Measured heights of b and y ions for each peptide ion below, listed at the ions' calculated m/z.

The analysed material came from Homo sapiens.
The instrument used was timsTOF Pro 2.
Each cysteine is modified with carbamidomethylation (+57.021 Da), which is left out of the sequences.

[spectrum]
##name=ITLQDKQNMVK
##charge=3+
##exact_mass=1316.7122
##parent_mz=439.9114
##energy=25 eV
990.504 / 9 y8
862.445 / 44 y7
747.418 / 8 y6
602.821 / 100 y10^2
552.298 / 60 y9^2
495.755 / 92 y8^2
491.265 / 47 y4

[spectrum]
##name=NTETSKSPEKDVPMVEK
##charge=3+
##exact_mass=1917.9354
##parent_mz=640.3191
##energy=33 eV
1217.564 / 9 b11
1171.603 / 58 y10
945.507 / 18 y8
902.953 / 26 y16^2
852.430 / 36 y15^2
822.401 / 10 b15^2
817.412 / 20 y7
787.908 / 35 y14^2
702.385 / 39 y6
693.869 / 52 y12^2
661.315 / 26 b6
629.821 / 23 y11^2
609.286 / 57 b11^2
603.317 / 56 y5
586.305 / 31 y10^2
506.264 / 35 y4
375.224 / 57 y3
331.161 / 45 b6^2
302.162 / 100 y5^2
276.155 / 27 y2

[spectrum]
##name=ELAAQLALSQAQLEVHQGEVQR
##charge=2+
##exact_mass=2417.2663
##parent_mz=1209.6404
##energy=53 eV
1521.777 / 12 y13
1393.718 / 26 y12
1337.742 / 28 b13
1224.658 / 62 b12
1194.623 / 56 y10
1096.600 / 27 b11
1081.538 / 31 y9
1025.563 / 12 b10
952.496 / 31 y8
897.504 / 100 b9
853.427 / 64 y7
716.369 / 12 y6
697.388 / 61 b7
626.351 / 61 b6
588.310 / 13 y5
513.267 / 36 b5

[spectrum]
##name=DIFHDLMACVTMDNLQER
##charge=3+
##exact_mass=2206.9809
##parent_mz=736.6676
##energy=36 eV
1202.533 / 46 b10
1105.531 / 32 y9
1103.465 / 11 b9
1006.462 / 24 y8
943.434 / 56 b8
905.415 / 43 y7
872.397 / 21 b7
774.374 / 38 y6
741.357 / 35 b6
659.347 / 32 y5
652.294 / 40 b11^2
628.273 / 40 b5
503.735 / 75 y8^2
453.211 / 100 y7^2
436.702 / 50 b7^2
432.220 / 26 y3

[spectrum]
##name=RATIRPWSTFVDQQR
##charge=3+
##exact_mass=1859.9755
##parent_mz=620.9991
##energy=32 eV
893.448 / 36 y7
843.939 / 62 b14^2
715.881 / 17 b12^2
632.309 / 38 y10^2
608.833 / 70 b10^2
546.263 / 35 y4
535.299 / 48 b9^2
431.236 / 76 y3
329.193 / 100 b3

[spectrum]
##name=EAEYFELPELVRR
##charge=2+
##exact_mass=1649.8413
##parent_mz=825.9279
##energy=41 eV
1476.737 / 92 b12
1158.663 / 31 y9
882.552 / 51 y7
882.388 / 27 b7
769.468 / 62 y6
769.304 / 100 b6
640.261 / 44 b5
543.373 / 26 y4
493.193 / 55 b4
330.130 / 84 b3